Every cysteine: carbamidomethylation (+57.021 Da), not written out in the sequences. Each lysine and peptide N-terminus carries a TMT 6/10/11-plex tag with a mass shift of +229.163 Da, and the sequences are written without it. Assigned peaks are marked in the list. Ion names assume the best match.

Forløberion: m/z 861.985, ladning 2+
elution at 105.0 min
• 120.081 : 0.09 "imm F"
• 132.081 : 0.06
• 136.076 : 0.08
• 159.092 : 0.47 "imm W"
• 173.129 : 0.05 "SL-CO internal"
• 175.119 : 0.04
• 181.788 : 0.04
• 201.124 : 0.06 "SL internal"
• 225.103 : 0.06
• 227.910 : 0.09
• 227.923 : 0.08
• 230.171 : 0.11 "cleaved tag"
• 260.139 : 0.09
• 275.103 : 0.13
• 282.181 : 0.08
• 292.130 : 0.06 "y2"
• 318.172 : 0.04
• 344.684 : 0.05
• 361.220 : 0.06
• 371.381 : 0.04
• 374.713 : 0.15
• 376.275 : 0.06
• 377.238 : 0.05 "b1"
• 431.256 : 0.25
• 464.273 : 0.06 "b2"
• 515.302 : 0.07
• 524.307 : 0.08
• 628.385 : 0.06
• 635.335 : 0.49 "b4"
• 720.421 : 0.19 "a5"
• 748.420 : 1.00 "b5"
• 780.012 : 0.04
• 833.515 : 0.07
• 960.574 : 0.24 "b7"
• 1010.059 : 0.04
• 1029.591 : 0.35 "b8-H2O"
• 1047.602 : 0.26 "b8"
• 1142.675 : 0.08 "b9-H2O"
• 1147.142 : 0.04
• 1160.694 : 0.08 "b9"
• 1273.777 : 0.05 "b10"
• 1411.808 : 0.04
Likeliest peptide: FSGNLLVSLLGTWS, 99%
Calculated mass: 1721.9555 Da
Cleavages seen: 9 of 13
Neutral mass: 1721.955 Da
Residues whose order the peaks leave open: G3-N4, L6-V7, G11-T12, W13-S14

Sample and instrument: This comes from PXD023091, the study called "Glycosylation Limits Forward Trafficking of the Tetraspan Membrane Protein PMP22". The sample was sourced from Homo sapiens. Sample details: strain: HEK293; material: cell lysate; treatment: anti-myc co-immunoprecipitation (PMP22 bait); extract: anti-myc immunoprecipitate; method: TMT 6-plex, MudPIT LC-MS/MS. Proteins were cut into peptides with trypsin. For these spectra the fragmentation method was HCD.